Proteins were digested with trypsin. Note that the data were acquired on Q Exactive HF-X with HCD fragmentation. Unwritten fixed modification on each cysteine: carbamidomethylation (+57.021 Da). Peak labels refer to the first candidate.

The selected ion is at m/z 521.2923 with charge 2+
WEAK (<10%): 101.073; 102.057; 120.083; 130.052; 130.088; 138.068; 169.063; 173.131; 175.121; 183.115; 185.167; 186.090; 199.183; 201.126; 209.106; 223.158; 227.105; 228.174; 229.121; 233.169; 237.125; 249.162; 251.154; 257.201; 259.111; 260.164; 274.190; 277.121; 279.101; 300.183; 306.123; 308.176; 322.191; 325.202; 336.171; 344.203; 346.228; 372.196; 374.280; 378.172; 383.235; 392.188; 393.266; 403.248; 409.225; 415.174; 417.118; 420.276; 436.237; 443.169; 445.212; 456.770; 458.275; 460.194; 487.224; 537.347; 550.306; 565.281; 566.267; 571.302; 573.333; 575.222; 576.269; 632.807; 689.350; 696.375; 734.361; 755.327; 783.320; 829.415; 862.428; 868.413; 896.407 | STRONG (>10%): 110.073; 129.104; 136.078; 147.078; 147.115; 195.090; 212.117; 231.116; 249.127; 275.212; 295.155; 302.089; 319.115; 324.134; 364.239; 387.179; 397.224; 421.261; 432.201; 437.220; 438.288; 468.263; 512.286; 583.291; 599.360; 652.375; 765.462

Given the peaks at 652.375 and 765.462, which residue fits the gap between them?
Difference 113.087, in line with leucine or isoleucine (L/I) (residue mass 113.084).

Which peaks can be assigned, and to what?
- 102.057: a1
- 120.083: Imm-F
- 129.104: y1-H2O
- 130.088: y1-NH3
- 136.078: Imm-Y
- 147.115: y1
- 249.127: a2
- 257.201: y2-H2O
- 259.111: b2-H2O
- 275.212: y2
- 277.121: b2
- 372.196: b3-H2O
- 374.280: y3
- 383.235: y6++
- 456.770: y7++
- 487.224: b4-H2O
- 512.286: p-H2O++
- 537.347: y4
- 652.375: y5
- 765.462: y6

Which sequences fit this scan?
EFIDYVKK [high]

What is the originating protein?
endopeptidase La (MX635_04660, A0AAW8R7N2, Carnobacterium divergens), residues 165 to 172 (not unique: other genes encoding it, 1).

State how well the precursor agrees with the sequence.
Taking 521.2844 as the calculated m/z, the error equals +15.2 ppm.